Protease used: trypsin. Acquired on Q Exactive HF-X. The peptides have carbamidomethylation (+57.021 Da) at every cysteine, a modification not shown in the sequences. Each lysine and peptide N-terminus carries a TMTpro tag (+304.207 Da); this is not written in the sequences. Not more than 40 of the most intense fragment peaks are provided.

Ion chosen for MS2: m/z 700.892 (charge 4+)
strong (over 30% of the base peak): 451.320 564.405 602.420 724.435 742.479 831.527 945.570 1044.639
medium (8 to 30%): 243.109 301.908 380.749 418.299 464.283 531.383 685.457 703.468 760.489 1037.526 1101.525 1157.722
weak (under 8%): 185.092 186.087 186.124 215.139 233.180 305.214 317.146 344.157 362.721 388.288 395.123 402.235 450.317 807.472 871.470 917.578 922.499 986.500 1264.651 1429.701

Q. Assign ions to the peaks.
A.
1044.639 → b8
451.320 → y1
945.570 → b7
831.527 → b6
742.479 → b5-H2O
564.405 → y2
602.420 → b3
724.435 → y3
760.489 → b5
703.468 → b4
531.383 → b2
1157.722 → b9
1101.525 → y6
418.299 → b1
685.457 → b4-H2O
1037.526 → y6-CH4SO
243.109 → int(GAN)
807.472 → y4-CH4SO
344.157 → int(TGAN)
305.214 → whole tag
186.087 → int(AN)
871.470 → y4
986.500 → y5
1429.701 → y10
922.499 → y5-CH4SO
1264.651 → y9-CH4SO
317.146 → int(TTGG)
362.721 → y3^2+
917.578 → a7
215.139 → int(LT)

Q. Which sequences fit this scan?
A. ILATGANVILTTGGIDDM(+15.99)CLK
Estimated confidence: 99%
Not ruled out: n/a

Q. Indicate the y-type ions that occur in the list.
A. y1, y2, y3, y4, y5, y6 and y10.

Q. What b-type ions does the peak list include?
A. b1, b2, b3, b4, b5, b6, b7, b8 and b9.